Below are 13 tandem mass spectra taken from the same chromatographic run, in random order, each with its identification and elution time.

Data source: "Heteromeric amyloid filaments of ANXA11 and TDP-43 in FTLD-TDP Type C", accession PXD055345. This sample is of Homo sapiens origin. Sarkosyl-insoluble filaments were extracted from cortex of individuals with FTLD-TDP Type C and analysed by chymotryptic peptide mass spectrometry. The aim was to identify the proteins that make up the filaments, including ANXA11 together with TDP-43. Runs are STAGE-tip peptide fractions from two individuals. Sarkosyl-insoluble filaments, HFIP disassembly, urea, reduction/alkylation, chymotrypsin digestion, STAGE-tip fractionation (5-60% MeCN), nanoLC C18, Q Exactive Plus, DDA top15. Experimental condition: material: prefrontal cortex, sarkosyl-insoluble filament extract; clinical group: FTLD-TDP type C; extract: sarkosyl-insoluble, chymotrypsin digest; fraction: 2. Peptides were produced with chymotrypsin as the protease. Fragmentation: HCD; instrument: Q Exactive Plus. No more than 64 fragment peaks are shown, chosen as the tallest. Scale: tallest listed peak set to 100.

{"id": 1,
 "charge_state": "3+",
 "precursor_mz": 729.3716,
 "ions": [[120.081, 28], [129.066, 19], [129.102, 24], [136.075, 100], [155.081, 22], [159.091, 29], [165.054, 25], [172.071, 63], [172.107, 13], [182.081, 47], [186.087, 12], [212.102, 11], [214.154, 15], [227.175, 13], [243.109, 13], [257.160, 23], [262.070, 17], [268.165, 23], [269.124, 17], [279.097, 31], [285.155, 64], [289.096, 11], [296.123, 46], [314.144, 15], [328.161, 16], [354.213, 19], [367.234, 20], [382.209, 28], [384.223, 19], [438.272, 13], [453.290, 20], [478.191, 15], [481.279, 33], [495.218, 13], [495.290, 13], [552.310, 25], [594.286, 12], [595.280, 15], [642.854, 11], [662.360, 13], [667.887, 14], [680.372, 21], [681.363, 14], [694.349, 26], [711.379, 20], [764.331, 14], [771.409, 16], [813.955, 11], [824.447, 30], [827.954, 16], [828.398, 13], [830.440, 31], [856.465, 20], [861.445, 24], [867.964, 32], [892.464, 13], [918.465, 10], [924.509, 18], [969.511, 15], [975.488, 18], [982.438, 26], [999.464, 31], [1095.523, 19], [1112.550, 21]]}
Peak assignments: internal-AG 129.066, immonium Y 136.075, internal-GP 155.081, b2 172.071, y1 182.081, internal-AN 186.087, internal-GGP 212.102, internal-GAN 243.109, a3 257.160, internal-PGL 268.165, internal-GGPG 269.124, y2-NH3 279.097, b3 285.155, internal-C(+57.02)AG 289.096, y2 296.123, internal-AGAN 314.144, internal-VNN 328.161, internal-PGLV 367.234, b4 384.223, internal-PGLVA 438.272, y5-NH3 478.191, y5 495.218, internal-PGLVAG 495.290, y6 594.286, b6-NH3 595.280, b7-NH3 694.349, b7 711.379, y9 861.445, y10 918.465, y11 975.488, b10-NH3 982.438, b10 999.464, b11-NH3 1095.523, b11 1112.550
Proposed peptides:
#1 GNIVNNVC(+57.02)AGLVGGPGLVAGANY (confidence 99%)
Elution time: 96.7 minutes

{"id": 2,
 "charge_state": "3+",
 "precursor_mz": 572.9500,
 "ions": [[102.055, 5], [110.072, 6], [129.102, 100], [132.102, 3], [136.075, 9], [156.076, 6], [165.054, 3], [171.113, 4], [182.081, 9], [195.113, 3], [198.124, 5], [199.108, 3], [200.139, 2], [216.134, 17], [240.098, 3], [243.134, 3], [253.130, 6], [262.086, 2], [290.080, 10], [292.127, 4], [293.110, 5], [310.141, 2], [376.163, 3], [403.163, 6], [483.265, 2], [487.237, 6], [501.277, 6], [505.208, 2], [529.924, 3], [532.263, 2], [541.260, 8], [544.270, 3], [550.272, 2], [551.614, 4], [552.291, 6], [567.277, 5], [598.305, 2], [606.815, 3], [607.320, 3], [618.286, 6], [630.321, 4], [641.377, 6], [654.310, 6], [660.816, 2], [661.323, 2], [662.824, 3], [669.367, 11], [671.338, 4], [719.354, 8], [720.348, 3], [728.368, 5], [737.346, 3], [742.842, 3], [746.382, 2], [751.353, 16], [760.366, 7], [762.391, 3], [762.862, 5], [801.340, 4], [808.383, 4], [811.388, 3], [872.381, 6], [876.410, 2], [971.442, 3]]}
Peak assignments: immonium E 102.055, immonium Y 136.075, y1 182.081, b2-H2O 198.124, b2-NH3 199.108, b2 216.134, y2-H2O 292.127, y2-NH3 293.110, y2 310.141, b3 376.163, internal-C(+57.02)EI 403.163, b4 505.208, b9 2+ 532.263, y9-H2O 2+ 541.260, y9 2+ 550.272, precursor-CH4SO 3+ 551.614, y4 567.277, y10-NH3 2+ 598.305, y10 2+ 606.815, y10 2+ iso1 607.320, b5 618.286, y5 654.310, y11-NH3 2+ 662.824, y11 2+ 671.338, y12-CH4SO 2+ 719.354, b6-H2O 728.368, y6-CH4SO 737.346, y12-NH3 2+ 742.842, b6 746.382, y12 2+ 751.353, y6 801.340, y7-CH4SO 808.383, y7 872.381, y8 971.442
Proposed peptides:
#1 SKC(+57.02)EIKVAM(+15.99)SKEQY (confidence 99%)
Elution time: 24.2 minutes

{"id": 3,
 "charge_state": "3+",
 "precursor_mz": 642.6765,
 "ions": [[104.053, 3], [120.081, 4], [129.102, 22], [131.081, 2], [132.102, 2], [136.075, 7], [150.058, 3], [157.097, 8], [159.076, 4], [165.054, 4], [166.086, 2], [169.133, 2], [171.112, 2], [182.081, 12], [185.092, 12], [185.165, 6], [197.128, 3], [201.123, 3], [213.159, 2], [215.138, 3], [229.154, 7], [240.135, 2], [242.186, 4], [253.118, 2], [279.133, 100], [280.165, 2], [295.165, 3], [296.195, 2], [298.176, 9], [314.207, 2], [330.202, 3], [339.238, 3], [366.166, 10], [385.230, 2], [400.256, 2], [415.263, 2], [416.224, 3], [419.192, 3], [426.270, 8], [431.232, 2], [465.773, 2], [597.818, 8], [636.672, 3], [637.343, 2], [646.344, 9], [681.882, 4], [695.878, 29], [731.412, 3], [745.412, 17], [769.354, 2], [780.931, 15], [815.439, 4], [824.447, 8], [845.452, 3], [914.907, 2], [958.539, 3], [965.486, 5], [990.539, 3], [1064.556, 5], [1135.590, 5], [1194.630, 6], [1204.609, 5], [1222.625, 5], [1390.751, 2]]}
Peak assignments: immonium M 104.053, internal-AS-CO 131.081, immonium Y 136.075, a2 157.097, internal-AS 159.076, internal-PV-CO 169.133, internal-VA 171.112, y1 182.081, b2 185.092, internal-PV 197.128, internal-LK 242.186, y2 279.133, b3-H2O 280.165, internal-PVV 296.195, b3 298.176, internal-PLK 339.238, y3 366.166, y4-H2O 419.192, b4 426.270, b11 2+ 597.818, precursor-H2O 3+ 636.672, b12-H2O 2+ 637.343, b12 2+ 646.344, b13 2+ 695.878, b14 2+ 745.412, b15 2+ 780.931, b16-H2O 2+ 815.439, b16 2+ 824.447, b11 1194.630, b13 1390.751
Proposed peptides:
#1 SPLKPPRMDTAPVVASPY (confidence 99%)
Elution time: 74.7 minutes

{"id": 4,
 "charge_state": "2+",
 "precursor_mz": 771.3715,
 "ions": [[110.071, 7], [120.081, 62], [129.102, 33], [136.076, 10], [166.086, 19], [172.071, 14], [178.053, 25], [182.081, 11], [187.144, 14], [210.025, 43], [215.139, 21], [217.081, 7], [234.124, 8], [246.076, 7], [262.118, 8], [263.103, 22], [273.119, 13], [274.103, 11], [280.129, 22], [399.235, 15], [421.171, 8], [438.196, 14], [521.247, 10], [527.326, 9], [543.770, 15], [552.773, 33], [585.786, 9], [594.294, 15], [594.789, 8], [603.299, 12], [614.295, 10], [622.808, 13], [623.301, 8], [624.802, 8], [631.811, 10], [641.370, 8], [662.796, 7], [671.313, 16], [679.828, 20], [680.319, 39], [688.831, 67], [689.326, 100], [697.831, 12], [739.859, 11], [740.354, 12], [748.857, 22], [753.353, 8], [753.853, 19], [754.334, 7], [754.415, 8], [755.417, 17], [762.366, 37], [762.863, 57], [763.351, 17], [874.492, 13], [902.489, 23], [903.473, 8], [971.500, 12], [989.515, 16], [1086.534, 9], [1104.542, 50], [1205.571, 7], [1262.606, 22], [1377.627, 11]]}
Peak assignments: immonium F 120.081, y1 166.086, internal-GN 172.071, a2 215.139, internal-DT 217.081, y2-H2O 262.118, y2-NH3 263.103, internal-TGN 273.119, internal-DTG 274.103, y2 280.129, b3 399.235, y4-NH3 421.171, y4 438.196, b4 527.326, b9-H2O 2+ 543.770, b9 2+ 552.773, b10-H2O 2+ 594.294, b10-NH3 2+ 594.789, b10 2+ 603.299, b11-H2O 2+ 622.808, b11-NH3 2+ 623.301, b11 2+ 631.811, b5 641.370, b12-H2O 2+ 679.828, b12-NH3 2+ 680.319, b12 2+ 688.831, y12-H2O 2+ 697.831, b6 755.417, precursor-H2O 2+ 762.366, precursor-NH3 2+ 762.863, a7 874.492, b7 902.489, b8-H2O 971.500, b8 989.515, b9-H2O 1086.534, b9 1104.542, b10 1205.571, b11 1262.606
Proposed peptides:
#1 ELRKNNFSDTGNF (confidence 99%)
Elution time: 43.0 minutes

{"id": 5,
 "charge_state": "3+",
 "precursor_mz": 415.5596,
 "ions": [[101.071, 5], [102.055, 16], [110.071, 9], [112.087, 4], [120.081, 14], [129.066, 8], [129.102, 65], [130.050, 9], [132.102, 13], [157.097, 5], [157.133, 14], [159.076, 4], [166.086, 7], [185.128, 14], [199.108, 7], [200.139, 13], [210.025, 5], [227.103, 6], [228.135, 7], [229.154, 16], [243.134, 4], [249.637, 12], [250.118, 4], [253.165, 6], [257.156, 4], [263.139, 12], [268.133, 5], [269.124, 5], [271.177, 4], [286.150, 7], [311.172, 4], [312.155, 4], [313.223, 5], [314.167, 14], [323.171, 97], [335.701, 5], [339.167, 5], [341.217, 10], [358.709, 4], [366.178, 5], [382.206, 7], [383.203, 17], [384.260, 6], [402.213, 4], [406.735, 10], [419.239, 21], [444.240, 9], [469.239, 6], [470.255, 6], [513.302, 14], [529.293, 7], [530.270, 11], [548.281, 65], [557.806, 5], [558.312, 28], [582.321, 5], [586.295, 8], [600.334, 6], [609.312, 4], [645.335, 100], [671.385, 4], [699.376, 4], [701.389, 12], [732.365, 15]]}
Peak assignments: immonium E 102.055, immonium R-NH3 112.087, immonium F 120.081, internal-AL-CO 157.133, y1 166.086, internal-AL 185.128, internal-PE-CO 199.108, b2 200.139, internal-PE 227.103, internal-LE 243.134, b3-H2O 253.165, b5 2+ 257.156, y2 263.139, b3 271.177, internal-ER 286.150, internal-KAL 313.223, y5-H2O 2+ 314.167, y5 2+ 323.171, internal-PER 383.203, b4 384.260, y3-NH3 402.213, y3 419.239, b5 513.302, y4-H2O 530.270, y4 548.281, b6-H2O 582.321, b6 600.334, y5 645.335, y6 732.365
Proposed peptides:
#1 AKALESPERPF (confidence 99%)
Elution time: 43.6 minutes

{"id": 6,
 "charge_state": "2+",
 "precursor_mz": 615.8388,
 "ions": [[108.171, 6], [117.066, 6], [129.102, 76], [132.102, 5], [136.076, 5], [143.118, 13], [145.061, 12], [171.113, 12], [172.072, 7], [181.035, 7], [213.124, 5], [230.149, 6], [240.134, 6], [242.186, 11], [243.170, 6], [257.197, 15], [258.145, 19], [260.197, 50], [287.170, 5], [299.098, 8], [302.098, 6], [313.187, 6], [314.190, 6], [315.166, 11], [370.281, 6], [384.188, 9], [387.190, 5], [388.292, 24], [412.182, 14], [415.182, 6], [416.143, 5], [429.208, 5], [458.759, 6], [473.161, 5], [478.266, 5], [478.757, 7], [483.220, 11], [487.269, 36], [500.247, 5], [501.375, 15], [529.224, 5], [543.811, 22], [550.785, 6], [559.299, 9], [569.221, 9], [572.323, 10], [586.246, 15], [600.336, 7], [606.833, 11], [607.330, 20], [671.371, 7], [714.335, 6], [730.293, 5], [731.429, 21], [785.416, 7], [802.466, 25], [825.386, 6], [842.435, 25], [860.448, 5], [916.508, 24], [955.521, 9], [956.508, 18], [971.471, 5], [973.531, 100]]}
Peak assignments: a2 117.066, y1 132.102, internal-GI-CO 143.118, b2 145.061, internal-GI 171.113, internal-GN 172.072, a3 230.149, b3-H2O 240.134, y2-H2O 242.186, y2-NH3 243.170, internal-KK 257.197, b3 258.145, y2 260.197, a4 287.170, internal-ADD 302.098, b4 315.166, y3-H2O 370.281, y3 388.292, b5-NH3 412.182, internal-ADDL 415.182, internal-NADD 416.143, b5 429.208, y8 2+ 458.759, y9-H2O 2+ 478.266, y9-NH3 2+ 478.757, b6-NH3 483.220, y9 2+ 487.269, b6 500.247, y4 501.375, y10 2+ 543.811, y11 2+ 572.323, precursor-H2O 2+ 606.833, precursor-NH3 2+ 607.330, b8 730.293, y6 731.429, y7 802.466, y8 916.508, y9-H2O 955.521, y9-NH3 956.508, b10 971.471, y9 973.531
Proposed peptides:
#1 SGIGNADDLKKL (confidence 99%)
Elution time: 50.7 minutes

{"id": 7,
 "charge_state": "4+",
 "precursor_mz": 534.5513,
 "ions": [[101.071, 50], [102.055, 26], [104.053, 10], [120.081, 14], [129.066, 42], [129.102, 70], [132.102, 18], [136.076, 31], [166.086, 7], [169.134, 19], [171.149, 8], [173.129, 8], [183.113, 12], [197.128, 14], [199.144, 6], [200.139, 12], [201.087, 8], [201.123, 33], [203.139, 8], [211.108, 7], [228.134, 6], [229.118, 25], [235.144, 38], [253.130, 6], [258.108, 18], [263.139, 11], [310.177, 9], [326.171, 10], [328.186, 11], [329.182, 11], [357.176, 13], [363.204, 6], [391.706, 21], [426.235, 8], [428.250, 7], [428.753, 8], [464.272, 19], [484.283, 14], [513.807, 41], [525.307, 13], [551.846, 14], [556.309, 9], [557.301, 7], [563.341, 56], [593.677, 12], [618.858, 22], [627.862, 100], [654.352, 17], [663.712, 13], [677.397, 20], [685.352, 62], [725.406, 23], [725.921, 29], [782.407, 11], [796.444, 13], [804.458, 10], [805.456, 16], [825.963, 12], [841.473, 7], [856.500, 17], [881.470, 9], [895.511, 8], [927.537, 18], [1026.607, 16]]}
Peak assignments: a2 101.071, immonium E 102.055, b2 129.066, y1 132.102, internal-PV-CO 169.134, internal-VV-CO 171.149, internal-PV 197.128, internal-VV 199.144, internal-KA 200.139, internal-AE 201.087, internal-EV-CO 201.123, y2 203.139, internal-EV-H2O 211.108, internal-EV 229.118, b3 258.108, internal-VEV-H2O 310.177, internal-EPV 326.171, internal-VEV 328.186, a4 329.182, b4 357.176, b8 2+ 391.706, internal-KAEP 426.235, internal-AEVK 428.250, y9 2+ 428.753, y10 2+ 464.272, y15 3+ 484.283, y11 2+ 513.807, b6 556.309, y12 2+ 563.341, y18 3+ 593.677, y13-H2O 2+ 618.858, y13 2+ 627.862, y14 2+ 677.397, b7 685.352, y15 2+ 725.921, b8 782.407, y17 2+ 825.963, y9 856.500, b9 881.470, y10 927.537, y11 1026.607
Proposed peptides:
#1 GAEVKAEPVEVVAPRGKSGAAL (confidence 99%)
Elution time: 55.7 minutes

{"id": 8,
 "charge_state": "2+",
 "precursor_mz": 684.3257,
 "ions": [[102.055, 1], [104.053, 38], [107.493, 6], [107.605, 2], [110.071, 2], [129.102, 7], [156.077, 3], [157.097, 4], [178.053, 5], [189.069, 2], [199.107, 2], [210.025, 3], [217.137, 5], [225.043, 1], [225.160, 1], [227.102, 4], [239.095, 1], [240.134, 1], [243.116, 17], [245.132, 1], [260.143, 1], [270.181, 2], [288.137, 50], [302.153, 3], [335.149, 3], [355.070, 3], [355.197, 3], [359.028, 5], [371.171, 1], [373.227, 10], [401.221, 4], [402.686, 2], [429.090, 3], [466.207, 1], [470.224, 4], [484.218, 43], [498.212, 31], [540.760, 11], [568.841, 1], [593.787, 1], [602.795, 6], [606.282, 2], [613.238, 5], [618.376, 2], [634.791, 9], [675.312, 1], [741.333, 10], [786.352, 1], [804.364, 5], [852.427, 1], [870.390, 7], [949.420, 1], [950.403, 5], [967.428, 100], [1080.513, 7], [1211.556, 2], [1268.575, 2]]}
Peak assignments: immonium E 102.055, immonium M 104.053, a2 129.102, b2 157.097, internal-GM 189.069, internal-PE-CO 199.107, internal-ML-CO 217.137, internal-PE 227.102, internal-ML 245.132, a3 260.143, b3 288.137, internal-GML 302.153, internal-PEK 355.197, y5 2+ 371.171, a4 373.227, b4 401.221, internal-PEKD 470.224, y7 2+ 484.218, y3 498.212, y8 2+ 540.760, b10 2+ 593.787, y9 2+ 606.282, y4 613.238, y10 2+ 634.791, y5 741.333, internal-PEKDC(+57.02)R 786.352, b8-H2O 852.427, y7-H2O 949.420, y7-NH3 950.403, y7 967.428, y8 1080.513, y9 1211.556, y10 1268.575
Proposed peptides:
#1 VGMLPEKDC(+57.02)RY (confidence 99%)
Elution time: 43.1 minutes

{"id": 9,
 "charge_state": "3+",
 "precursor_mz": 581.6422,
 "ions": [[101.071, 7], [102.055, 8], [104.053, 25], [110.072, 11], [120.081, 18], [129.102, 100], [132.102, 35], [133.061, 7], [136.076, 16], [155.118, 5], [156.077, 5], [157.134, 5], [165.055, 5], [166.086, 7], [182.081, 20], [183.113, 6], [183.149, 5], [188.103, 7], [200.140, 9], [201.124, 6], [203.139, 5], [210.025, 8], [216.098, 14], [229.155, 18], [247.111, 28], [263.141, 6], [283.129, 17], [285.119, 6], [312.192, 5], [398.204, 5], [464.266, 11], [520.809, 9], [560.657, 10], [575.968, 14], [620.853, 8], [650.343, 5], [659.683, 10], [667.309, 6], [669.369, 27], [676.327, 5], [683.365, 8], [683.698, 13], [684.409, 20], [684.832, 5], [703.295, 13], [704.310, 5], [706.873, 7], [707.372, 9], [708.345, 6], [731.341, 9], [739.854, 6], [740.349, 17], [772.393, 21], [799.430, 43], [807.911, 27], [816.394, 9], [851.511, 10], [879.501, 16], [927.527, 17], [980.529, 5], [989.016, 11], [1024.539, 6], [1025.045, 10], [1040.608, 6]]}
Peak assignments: immonium E 102.055, immonium M 104.053, y1 132.102, b2-NH3 183.113, b2 200.140, y2 229.155, y8 2+ 464.266, y9 2+ 520.809, precursor-NH3 3+ 575.968, y11 2+ 620.853, y6 684.409, y13 2+ 706.873, y13 2+ iso1 707.372, y14 2+ 772.393, y7 799.430, y15 2+ 807.911, b8 816.394, y8 927.527, y9 1040.608
Proposed peptides:
#1 KAMGDAEIKDGERLPL (confidence 99%)
Elution time: 59.4 minutes

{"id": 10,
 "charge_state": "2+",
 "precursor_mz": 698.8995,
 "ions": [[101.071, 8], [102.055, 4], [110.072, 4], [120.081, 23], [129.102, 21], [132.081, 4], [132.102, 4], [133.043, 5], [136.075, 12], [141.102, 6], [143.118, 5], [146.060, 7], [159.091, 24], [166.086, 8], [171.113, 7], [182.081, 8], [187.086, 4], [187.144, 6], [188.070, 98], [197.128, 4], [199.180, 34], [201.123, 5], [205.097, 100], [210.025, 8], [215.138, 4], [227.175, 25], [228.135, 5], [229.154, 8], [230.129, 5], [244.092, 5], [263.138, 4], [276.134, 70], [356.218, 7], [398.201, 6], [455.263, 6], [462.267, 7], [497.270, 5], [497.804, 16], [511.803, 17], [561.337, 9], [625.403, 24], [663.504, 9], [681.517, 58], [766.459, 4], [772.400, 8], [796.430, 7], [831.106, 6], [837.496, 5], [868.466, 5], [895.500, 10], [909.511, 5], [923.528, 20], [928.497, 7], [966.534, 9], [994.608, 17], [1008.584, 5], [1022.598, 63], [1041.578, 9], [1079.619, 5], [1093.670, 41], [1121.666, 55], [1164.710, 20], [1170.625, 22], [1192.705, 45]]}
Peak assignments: immonium E 102.055, internal-VA-CO 143.118, immonium W 159.091, internal-VA 171.113, y1-H2O 187.086, a2 199.180, y1 205.097, b2 227.175, y2 276.134, b3 356.218, internal-PGSGV 398.201, b9 2+ 462.267, internal-PGSGVV 497.270, b10 2+ 511.803, b11 2+ 561.337, b5 625.403, y8 772.400, b9 923.528, y9 928.497, a10 994.608, b10 1022.598, y10 1041.578, a11 1093.670, b11 1121.666, a12 1164.710, y11 1170.625, b12 1192.705
Proposed peptides:
#1 ILELRPGSGVVAW (confidence 99%)
Elution time: 94.8 minutes

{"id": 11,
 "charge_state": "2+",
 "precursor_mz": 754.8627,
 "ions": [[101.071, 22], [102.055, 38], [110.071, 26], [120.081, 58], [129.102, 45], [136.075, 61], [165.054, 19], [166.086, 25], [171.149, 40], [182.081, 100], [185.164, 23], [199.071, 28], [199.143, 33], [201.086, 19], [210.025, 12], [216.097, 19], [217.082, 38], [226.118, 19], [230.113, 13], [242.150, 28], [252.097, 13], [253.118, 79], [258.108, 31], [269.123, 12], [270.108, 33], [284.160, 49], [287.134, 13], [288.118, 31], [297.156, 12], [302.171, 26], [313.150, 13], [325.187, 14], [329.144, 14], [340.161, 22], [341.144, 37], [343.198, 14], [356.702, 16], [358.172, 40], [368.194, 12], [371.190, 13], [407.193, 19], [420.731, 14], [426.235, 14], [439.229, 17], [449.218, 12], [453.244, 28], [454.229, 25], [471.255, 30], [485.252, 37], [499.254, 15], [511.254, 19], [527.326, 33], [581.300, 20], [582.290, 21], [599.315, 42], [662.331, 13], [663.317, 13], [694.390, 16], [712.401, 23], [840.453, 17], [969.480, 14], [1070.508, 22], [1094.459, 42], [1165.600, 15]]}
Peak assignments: a1 101.071, immonium E 102.055, immonium Y 136.075, y1 182.081, b2-NH3 199.071, internal-EA 201.086, b2 216.097, internal-SE 217.082, internal-SAA 230.113, internal-LQ 242.150, y2 253.118, internal-QE 258.108, b3-H2O 269.123, b3-NH3 270.108, b3 287.134, internal-EAS 288.118, internal-QEA 329.144, b4-H2O 340.161, b4-NH3 341.144, internal-SAAI 343.198, b4 358.172, internal-LQE 371.190, b5-H2O 453.244, b5-NH3 454.229, b5 471.255, b6-NH3 511.254, b7-H2O 581.300, b7-NH3 582.290, b7 599.315, b8-H2O 694.390, b8 712.401, b9 840.453
Proposed peptides:
#1 QSAAIGALQEASEAY (confidence 99%)
Elution time: 86.9 minutes

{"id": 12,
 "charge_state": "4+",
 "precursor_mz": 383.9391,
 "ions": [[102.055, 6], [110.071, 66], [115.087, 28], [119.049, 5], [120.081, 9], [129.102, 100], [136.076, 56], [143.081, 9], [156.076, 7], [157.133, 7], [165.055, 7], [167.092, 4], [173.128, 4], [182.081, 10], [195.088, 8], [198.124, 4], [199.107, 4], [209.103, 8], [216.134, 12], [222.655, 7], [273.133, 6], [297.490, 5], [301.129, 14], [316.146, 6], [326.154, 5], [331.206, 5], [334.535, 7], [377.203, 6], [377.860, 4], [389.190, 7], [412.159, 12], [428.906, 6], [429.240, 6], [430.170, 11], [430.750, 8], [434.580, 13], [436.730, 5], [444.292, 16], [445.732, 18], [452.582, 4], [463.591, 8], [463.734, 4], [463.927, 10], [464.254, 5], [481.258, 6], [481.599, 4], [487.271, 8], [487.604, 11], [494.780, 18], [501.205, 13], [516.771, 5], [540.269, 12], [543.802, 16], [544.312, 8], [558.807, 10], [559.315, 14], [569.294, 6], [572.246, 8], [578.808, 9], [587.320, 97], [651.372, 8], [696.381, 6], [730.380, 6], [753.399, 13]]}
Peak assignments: immonium E 102.055, immonium H 110.071, immonium Y 136.076, a2 273.133, y8 3+ 297.490, b2 301.129, y7 2+ 377.203, b3-H2O 412.159, b3 430.170, y8-H2O 2+ 436.730, y4 444.292, y8 2+ 445.732, y9 2+ 481.258, b4 501.205, y10 2+ 516.771, y5 559.315, b5 572.246, y6 696.381, y7 753.399
Proposed peptides:
#1 HYEAAAHGHDGVRL (confidence 99%)
Elution time: 21.6 minutes

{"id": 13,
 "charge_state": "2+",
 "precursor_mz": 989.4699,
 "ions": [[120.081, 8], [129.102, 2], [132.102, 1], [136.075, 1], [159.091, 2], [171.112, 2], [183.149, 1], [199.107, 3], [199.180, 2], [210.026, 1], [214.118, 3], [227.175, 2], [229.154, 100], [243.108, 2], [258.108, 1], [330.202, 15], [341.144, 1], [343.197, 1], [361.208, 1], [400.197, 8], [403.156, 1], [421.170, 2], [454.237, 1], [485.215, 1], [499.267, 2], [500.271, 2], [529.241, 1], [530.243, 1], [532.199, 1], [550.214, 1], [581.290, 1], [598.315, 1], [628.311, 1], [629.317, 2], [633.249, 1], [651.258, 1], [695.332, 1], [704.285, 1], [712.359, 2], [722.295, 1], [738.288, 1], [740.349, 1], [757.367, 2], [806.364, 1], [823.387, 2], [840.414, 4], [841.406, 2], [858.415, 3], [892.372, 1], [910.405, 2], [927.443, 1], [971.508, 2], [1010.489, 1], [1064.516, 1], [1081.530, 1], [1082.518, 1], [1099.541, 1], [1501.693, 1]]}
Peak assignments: immonium F 120.081, y1 132.102, internal-TP-CO 171.112, internal-TP 199.107, a2 199.180, b2 227.175, y2 229.154, internal-NQ 243.108, y3 330.202, internal-DGFT 421.170, b6-NH3 581.290, b6 598.315, b7-NH3 695.332, b7 712.359, b8-NH3 823.387, b8 840.414, b9 927.443, b10-H2O 1010.489, b11-H2O 1081.530, b11-NH3 1082.518, b11 1099.541, b15 1501.693
Proposed peptides:
#1 LLENGANQSTATEDGFTPL (confidence 99%)
Elution time: 90.5 minutes